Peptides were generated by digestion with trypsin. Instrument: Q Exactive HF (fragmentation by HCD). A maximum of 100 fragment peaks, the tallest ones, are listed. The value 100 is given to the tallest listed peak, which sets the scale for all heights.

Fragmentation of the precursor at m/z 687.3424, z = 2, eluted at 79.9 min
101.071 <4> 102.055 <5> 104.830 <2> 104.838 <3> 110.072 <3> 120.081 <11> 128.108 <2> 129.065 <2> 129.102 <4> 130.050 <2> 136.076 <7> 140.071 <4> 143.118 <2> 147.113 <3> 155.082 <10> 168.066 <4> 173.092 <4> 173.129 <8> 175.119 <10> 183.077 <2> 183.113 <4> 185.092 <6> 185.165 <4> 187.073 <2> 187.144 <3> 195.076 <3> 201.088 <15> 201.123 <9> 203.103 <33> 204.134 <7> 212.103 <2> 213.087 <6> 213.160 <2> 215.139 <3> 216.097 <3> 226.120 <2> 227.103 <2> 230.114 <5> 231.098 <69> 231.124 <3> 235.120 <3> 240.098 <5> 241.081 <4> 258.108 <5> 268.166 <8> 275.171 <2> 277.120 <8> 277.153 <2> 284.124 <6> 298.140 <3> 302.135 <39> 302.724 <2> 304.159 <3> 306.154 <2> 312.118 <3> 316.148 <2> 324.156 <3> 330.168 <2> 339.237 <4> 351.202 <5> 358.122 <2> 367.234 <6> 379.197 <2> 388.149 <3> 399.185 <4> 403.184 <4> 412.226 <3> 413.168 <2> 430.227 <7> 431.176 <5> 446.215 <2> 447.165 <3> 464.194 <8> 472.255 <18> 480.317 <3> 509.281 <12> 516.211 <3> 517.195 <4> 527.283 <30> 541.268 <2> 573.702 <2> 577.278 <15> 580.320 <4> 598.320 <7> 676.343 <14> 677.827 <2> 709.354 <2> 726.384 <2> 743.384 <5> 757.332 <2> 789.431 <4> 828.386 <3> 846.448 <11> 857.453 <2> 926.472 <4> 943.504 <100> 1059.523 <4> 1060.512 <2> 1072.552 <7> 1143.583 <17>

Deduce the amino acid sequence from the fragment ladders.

The precursor, m/z 687.3424 with charge state 2+, has neutral mass 1372.670 Da.

Series: y; read from: C-terminus; start: water plus a proton (19.018):
y1 175.119: +156.101 = R
y2 304.159: +129.040 = E
y3 464.194: +160.035 = C(+57.02)
y4 577.278: +113.084 = L/I
y5 676.343: +99.065 = V
y6 789.431: +113.088 = L/I
y7 846.448: +57.017 = G
y8 943.504: +97.056 = P
y9 1072.552: +129.048 = E
y10 1143.583: +71.031 = A
From the last y ion to the whole peptide (MH+): 230.09 = maybe E + T, or M + V; order not shown

Beginning at a proton (1.007), read the b ions from the N-terminus:
b2 231.098: +230.091 = maybe E + T, or M + V; order not shown
b3 302.135: +71.037 = A
b4 431.176: +129.041 = E

From these steps alone: [gap 230.091]AEPGLVLC(+57.02)ER. Each L may be isoleucine.

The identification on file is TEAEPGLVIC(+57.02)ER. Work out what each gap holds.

- TE: calculated 230.090, observed 230.091
Peptide mass: 1372.666 Da (calculated).

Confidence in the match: 0.99
Peaks accounted for: 102.055 [imm E], 155.082 [internal PG], 173.092 [internal EA-CO], 175.119 [y1], 183.077 [internal EA-H2O], 185.165 [internal LV-CO], 201.088 [internal EA], 203.103 [a2], 213.087 [b2-H2O], 213.160 [internal LV], 227.103 [internal EP], 231.098 [b2], 268.166 [internal PGL], 284.124 [b3-H2O], 298.140 [internal AEP], 302.135 [b3], 304.159 [y2], 367.234 [internal PGLV], 403.184 [a4], 413.168 [b4-H2O], 431.176 [b4], 447.165 [y3-NH3], 464.194 [y3], 472.255 [y8^2], 480.317 [internal PGLVI], 577.278 [y4], 676.343 [y5], 789.431 [y6], 846.448 [y7], 926.472 [y8-NH3], 943.504 [y8], 1072.552 [y9], 1143.583 [y10]
Another precursor seems to contribute: VTLDSLYAPHAGK/2 at m/z 686.37, with 147.113 [y1], 201.123 [b2], 204.134 [y2], 275.171 [y3], 509.281 [y5], 580.320 [y6], 743.384 [y7]